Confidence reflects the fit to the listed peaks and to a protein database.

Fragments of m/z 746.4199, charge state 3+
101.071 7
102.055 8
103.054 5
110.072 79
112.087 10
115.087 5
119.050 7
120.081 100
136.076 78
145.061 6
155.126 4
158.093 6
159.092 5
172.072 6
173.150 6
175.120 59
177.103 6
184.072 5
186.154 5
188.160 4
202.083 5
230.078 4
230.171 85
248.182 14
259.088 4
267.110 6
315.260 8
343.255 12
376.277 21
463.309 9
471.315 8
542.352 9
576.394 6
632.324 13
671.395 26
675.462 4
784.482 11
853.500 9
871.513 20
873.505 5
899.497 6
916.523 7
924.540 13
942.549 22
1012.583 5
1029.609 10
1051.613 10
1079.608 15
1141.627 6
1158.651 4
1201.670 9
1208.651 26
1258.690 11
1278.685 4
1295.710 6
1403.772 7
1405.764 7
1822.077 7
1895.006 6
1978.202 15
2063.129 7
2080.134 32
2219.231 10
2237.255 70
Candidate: [TMT6plex]-IQAEISAHELTLEELRR
Confidence in the match: firm
Calculated monoisotopic mass: 2236.2378 Da; Mass error: +0.0 ppm; Bonds covered: 11 of 16; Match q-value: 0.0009; From protein: Utrophin (UTRN, P46939); Order not shown by the fragments: T11-R16
Peak labels: 101.071: imm. Q | 102.055: imm. E | 110.072: imm. H | 112.087: imm. R-NH3 | 158.093: y1-NH3 | 175.120: y1 | 230.171: tag ion | 315.260: a1 | 343.255: b1 | 471.315: b2 | 542.352: b3 | 671.395: b4 | 784.482: b5 | 853.500: b6-H2O | 871.513: b6 | 899.497: y7-NH3 | 916.523: y7 | 924.540: b7-H2O | 942.549: b7 | 1012.583: y8-NH3 | 1029.609: y8 | 1051.613: a8 | 1079.608: b8 | 1141.627: y9-NH3 | 1158.651: y9 | 1208.651: b9 | 1278.685: y10-NH3 | 1295.710: y10 | 1405.764: b11-NH3 | 1895.006: y16 | 2063.129: b16 | 2237.255: parent

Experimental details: Material from Homo sapiens was analysed. Experimental condition: strain: iPSC line with NKX2-1 GFP and SFTPC tdTomato reporters; material: iPSC-derived alveolar epithelial type 2 cells; genotype: doxycycline-inducible KRAS G12D in AAVS1; extract: whole proteome; tmt mix: doxycycline vs vehicle. enzyme=trypsin. Spectra were acquired on Q Exactive HF-X. These are deconvoluted peaks, so an ion of higher charge, the precursor included, can appear at its 1+ m/z.